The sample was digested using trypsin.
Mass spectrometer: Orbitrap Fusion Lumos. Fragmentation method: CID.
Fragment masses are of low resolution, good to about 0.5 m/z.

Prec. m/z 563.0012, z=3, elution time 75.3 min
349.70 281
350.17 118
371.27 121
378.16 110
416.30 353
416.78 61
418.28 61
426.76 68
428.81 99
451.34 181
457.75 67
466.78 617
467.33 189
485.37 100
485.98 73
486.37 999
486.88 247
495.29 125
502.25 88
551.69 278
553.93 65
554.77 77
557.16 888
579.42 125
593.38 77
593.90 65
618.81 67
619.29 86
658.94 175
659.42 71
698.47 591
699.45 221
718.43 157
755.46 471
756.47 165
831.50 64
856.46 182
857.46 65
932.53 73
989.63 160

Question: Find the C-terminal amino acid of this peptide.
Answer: Arginine, R.

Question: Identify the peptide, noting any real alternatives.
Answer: (+304.21)-LATQLTGPVMPVR
Assignment confidence: 0.99

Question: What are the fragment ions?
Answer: 349.70: y(6)^2, 371.27: y(3), 378.16: y(7)^2, 416.30: b(5)^2, 418.28: b(1), 428.81: y(8)^2, 457.75: b(6)-18^2, 466.78: b(6)^2, 485.37: y(9)^2 or y(4)-17, 486.37: b(7)-18^2, 495.29: b(7)^2, 502.25: y(4), 557.16: parent-18^3, 593.38: b(9)^2, 658.94: b(10)^2, 698.47: y(6), 699.45: y(6) M+1, 718.43: b(4), 755.46: y(7), 756.47: y(7) M+1, 831.50: b(5), 856.46: y(8), 857.46: y(8) M+1, 932.53: b(6), 989.63: b(7)

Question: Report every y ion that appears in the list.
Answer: y3, y4, y6, y7 and y8.

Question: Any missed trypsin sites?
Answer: The peptide contains none.

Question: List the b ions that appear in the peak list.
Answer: b1, b4, b5, b6, b7, b9 and b10.